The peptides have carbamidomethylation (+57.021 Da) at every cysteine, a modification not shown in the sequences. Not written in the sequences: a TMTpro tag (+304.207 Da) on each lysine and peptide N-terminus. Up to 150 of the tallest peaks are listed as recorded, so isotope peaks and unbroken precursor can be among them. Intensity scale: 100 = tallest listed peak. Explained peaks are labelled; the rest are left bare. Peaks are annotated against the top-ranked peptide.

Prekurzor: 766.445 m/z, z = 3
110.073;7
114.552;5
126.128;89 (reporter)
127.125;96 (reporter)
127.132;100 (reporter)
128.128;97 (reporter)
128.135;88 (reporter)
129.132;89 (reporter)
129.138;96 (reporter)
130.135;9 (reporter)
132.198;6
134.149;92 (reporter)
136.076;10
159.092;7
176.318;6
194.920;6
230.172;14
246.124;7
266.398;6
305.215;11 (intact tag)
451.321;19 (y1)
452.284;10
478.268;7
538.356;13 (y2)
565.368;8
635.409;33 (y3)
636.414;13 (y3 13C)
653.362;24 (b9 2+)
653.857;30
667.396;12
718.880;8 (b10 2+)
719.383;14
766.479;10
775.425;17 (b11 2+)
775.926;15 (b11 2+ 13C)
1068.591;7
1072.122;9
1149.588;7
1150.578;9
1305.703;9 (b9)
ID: SLDRLDSVDMLLPSK (very likely)
PTMs: only the fixed ones
Backbone bonds with an ion: 6 of 14
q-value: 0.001
Taxon: Mus musculus
Residues whose order the peaks leave open: S1-D9

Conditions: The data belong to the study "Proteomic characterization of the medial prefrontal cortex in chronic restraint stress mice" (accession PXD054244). organism=Mus musculus. Sample conditions: material: medial prefrontal cortex. Proteolytic enzyme: trypsin. Recorded on Orbitrap Fusion Lumos.